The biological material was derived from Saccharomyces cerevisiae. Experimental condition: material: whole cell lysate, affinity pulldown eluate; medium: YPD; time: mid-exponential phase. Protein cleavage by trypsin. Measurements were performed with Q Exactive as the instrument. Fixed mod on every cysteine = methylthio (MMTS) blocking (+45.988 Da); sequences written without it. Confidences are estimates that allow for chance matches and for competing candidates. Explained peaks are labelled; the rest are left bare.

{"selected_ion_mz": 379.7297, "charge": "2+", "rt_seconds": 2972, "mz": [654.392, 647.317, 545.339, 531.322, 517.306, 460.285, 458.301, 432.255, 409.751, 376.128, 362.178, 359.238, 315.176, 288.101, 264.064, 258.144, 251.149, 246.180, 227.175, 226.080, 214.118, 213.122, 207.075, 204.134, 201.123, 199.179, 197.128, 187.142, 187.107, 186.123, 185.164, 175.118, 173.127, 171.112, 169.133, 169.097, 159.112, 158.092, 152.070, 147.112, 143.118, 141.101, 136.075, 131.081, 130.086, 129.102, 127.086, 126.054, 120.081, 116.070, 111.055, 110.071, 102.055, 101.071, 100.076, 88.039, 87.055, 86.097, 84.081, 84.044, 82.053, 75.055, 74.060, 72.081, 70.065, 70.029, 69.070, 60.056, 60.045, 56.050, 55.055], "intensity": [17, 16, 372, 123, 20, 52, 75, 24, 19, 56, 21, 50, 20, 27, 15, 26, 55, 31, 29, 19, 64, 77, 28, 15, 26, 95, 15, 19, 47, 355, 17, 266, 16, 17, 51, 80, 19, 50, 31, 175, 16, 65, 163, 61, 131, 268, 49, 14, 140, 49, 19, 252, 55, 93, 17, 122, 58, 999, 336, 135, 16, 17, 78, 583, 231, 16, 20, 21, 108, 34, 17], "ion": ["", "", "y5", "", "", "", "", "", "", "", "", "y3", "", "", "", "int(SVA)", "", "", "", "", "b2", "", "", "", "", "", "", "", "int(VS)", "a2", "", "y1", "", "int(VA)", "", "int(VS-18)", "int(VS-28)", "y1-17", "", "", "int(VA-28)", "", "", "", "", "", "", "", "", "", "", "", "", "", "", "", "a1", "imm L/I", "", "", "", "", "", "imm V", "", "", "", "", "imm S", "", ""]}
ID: NVSVAIR [fair, 65%]